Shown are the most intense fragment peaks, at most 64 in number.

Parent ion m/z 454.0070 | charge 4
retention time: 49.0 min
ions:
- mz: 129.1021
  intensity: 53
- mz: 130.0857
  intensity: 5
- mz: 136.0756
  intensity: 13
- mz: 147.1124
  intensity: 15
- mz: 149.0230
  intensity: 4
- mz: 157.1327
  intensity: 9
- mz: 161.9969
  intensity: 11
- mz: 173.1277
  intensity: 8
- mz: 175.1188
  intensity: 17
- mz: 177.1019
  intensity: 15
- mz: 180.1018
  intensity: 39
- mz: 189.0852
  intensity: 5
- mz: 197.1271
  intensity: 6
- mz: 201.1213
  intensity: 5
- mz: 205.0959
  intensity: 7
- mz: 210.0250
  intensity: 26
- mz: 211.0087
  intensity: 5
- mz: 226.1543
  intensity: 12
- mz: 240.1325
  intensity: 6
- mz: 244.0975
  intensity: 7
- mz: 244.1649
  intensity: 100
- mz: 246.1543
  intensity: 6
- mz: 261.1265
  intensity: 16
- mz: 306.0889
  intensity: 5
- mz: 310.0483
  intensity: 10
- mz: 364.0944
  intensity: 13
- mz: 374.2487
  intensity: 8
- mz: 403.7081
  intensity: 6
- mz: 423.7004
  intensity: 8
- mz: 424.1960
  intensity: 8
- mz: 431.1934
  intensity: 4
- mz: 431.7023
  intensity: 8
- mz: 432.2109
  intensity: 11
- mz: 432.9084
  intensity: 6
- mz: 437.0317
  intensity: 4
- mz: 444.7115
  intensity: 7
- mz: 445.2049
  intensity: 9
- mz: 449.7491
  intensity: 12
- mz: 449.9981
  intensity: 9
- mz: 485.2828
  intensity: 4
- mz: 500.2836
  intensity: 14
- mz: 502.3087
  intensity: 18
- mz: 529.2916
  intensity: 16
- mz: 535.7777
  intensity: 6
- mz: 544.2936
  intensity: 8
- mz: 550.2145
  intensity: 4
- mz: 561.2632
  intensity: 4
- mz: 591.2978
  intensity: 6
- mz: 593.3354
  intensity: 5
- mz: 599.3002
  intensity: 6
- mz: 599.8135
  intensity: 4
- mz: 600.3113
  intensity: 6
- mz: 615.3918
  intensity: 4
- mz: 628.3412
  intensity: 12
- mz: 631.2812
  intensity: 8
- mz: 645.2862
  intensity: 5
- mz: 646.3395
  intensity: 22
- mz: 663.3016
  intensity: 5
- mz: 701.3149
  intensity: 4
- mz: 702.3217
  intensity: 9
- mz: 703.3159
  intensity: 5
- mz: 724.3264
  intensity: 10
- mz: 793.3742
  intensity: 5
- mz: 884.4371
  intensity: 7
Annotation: 175.1188 y1, 246.1543 y2, 374.2487 y3, 449.7491 parent-NH3 4+, 449.9981 parent-NH3 4+ isotope, 485.2828 y4-NH3, 500.2836 b4, 502.3087 y4, 529.2916 y9 2+, 535.7777 b9 2+, 591.2978 b10-NH3 2+, 593.3354 y10 2+, 599.8135 b10 2+, 600.3113 b10 2+ isotope, 615.3918 y5, 628.3412 b5
Possible sequences:
- RLTEQKGEQQIQKAR (near certain)
Calculated monoisotopic mass: 1811.9966 Da
Precursor error: +1.3 ppm
Share of listed intensity explained: 21%
Backbone bonds with an ion: 9 of 14
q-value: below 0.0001
Neutral mass: 1811.999 Da

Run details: The study's record names Homo sapiens and Mus musculus. Digestion was done with trypsin. The data come from Q Exactive.